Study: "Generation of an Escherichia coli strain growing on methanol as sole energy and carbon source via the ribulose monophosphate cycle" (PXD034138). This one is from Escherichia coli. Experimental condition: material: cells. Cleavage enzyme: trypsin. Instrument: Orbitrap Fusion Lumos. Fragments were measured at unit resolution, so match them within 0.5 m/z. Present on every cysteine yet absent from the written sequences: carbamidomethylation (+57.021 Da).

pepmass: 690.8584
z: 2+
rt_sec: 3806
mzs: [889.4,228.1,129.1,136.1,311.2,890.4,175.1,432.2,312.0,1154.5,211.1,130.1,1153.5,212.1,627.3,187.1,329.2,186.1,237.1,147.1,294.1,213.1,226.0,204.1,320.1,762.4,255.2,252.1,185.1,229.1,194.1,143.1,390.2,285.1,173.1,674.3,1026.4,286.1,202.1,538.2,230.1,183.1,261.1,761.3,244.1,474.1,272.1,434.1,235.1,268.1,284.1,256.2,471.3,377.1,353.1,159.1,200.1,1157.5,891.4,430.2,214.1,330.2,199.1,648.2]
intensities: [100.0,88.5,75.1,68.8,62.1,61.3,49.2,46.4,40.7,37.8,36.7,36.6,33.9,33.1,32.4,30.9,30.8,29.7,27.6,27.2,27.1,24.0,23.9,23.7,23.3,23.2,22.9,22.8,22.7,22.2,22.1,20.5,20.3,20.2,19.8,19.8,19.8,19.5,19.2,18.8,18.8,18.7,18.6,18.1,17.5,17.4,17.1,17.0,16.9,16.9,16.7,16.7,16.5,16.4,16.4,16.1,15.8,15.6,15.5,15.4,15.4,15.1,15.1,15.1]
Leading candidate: VQTYPGRFPMGK
Est. probability: 0.99
PTMs: none | Molecular formula: C63H97N17O16S | Theoretical neutral mass: 1379.7020 Da | Mass error: +0.2 ppm | Intensity explained: 41% | Backbone bonds with an ion: 6 of 11 | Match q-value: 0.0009 | Neutral mass: 1379.702 Da
Assigned peaks: y1-H2O+ = 129.1; imm(Y) = 136.1; y1+ = 147.1; y2-H2O+ = 186.1; y2-NH3+ = 187.1; a2+ = 200.1; y2+ = 204.1; b2-NH3+ = 211.1; b2+ = 228.1; b3-H2O+ = 311.2; b3+ = 329.2; y4+ = 432.2; y8+ = 889.4; y8+ 13C = 890.4; y10+ = 1153.5